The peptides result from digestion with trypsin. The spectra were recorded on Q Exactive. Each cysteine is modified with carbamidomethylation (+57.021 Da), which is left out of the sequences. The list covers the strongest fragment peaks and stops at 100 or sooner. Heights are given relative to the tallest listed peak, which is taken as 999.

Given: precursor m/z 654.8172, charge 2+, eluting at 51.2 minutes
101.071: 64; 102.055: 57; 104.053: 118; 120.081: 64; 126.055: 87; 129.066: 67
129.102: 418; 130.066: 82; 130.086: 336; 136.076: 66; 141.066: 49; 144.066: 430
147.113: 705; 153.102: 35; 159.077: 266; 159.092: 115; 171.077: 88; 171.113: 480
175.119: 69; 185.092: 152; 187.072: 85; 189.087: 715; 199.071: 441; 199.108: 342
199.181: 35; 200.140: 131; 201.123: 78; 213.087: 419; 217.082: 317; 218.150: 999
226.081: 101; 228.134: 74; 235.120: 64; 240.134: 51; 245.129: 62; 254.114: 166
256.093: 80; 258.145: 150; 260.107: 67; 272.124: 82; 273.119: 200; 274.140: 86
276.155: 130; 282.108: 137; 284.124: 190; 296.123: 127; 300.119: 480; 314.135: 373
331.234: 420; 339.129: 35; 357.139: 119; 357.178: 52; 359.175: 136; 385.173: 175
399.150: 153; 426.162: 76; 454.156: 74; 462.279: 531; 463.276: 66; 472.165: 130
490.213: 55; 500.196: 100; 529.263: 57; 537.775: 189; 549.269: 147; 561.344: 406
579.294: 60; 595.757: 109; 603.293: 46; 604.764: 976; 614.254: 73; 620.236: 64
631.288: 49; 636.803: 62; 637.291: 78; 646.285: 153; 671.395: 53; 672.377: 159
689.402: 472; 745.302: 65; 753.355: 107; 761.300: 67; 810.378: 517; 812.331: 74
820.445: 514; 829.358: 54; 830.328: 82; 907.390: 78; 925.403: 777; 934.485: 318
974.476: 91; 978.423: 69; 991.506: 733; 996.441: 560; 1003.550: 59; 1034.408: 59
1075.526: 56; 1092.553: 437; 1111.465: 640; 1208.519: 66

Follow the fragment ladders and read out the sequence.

Taking the precursor at m/z 654.8172 with its charge of 2+, we get a neutral mass of 1307.620 Da.

Here is the y series, read from the C-terminus and starting from water plus a proton (19.018):
y1 147.113: +128.095 = K
y2 218.150: +71.037 = A
y3 331.234: +113.084 = L/I
y4 462.279: +131.045 = M
y5 561.344: +99.065 = V
y6 689.402: +128.058 = Q
y7 820.445: +131.043 = M
y8 934.485: +114.040 = N
y9 991.506: +57.021 = G
y10 1092.553: +101.047 = T
Last y -> MH+ (whole peptide): 216.07 = possibly D + T, or E + S (order not shown)

b ladder from the N-terminus, baseline proton = 1.007:
b2 217.082: +216.075 = possibly D + T, or E + S (order not shown)
b(n) 620.236: +403.154 = an unread stretch

Reading, N- to C-terminus: <216.075>TGNMQVMLAK (unresolved stretches are given as masses). Mass does not tell L from I, so L stands for either.

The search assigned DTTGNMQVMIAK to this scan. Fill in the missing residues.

216.075: DT, 216.075 by calculation
The whole peptide comes to 1307.621 Da, against 1307.620 measured.

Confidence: almost certain
Annotated peaks:
218.150,y2
991.506,y9
189.087,a2
147.113,y1
462.279,y4
820.445,y7
300.119,b3-H2O
689.402,y6
199.071,b2-H2O
1092.553,y10
331.234,y3
129.102,y1-H2O
561.344,y5
130.086,y1-NH3
934.485,y8
217.082,b2
159.077,internal TG
273.119,internal TGN
537.775,y10-H2O++
672.377,y6-NH3
359.175,internal MQV
200.140,y2-H2O
472.165,b5-NH3
357.139,b4-H2O
104.053,imm. M
974.476,y9-NH3
830.328,b8-NH3
201.123,y2-NH3
228.134,internal QV
260.107,internal MQ
101.071,imm. Q
620.236,b6
245.129,internal MI
1075.526,y10-NH3
490.213,internal MQVM
829.358,b8-H2O
141.066,internal TG-H2O
Probably mixed in: TPDADGGFSWEK, 2+, precursor 655.29. Ions: b2 199.108, y2 276.155, b3 314.135, b4 385.173, b5 500.196, y4 549.269, y6 753.355, y7 810.378, y8 925.403, y9 996.441, y10 1111.465, y11 1208.519